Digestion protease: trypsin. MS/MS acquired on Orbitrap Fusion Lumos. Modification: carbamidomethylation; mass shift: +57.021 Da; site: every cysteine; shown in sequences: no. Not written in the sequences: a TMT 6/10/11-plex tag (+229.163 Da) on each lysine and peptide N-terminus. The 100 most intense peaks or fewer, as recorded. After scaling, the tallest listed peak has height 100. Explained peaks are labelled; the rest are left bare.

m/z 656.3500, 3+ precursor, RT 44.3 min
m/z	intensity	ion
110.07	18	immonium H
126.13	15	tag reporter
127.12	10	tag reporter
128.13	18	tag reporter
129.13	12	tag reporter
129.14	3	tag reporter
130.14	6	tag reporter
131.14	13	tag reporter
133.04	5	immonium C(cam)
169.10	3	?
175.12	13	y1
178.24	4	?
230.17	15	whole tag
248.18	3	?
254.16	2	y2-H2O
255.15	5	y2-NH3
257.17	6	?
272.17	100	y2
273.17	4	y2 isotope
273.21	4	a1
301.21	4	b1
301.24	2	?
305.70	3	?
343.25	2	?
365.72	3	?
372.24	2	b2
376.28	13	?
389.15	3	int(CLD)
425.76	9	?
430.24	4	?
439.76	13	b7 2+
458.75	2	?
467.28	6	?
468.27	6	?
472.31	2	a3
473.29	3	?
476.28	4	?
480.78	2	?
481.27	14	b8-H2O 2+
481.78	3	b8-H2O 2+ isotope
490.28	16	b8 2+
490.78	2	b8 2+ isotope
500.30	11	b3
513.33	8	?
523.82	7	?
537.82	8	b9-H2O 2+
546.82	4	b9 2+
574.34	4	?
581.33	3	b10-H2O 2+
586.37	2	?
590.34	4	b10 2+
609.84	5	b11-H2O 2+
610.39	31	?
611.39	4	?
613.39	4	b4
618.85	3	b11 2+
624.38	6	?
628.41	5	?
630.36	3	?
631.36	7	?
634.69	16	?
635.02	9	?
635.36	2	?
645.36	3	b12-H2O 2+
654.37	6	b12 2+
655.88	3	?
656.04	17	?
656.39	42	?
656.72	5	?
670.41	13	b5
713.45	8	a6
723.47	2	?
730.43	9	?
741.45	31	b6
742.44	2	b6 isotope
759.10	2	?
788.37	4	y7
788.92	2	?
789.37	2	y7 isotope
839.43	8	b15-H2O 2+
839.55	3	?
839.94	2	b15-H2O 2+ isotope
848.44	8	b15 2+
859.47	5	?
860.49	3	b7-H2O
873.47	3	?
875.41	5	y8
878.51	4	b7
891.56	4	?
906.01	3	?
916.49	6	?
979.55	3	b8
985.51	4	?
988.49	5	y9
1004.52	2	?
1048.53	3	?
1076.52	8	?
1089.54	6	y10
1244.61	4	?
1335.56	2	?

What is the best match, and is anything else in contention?
AAQIGAHTLSGACLDPR
Confidence: 99%

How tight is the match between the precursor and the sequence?
Against the calculated m/z of 656.3492, the error is +1.2 ppm.

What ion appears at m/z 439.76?
The ion b7 2+ accounts for m/z 439.76: the first 7 residues (AAQIGAH), charge 2+.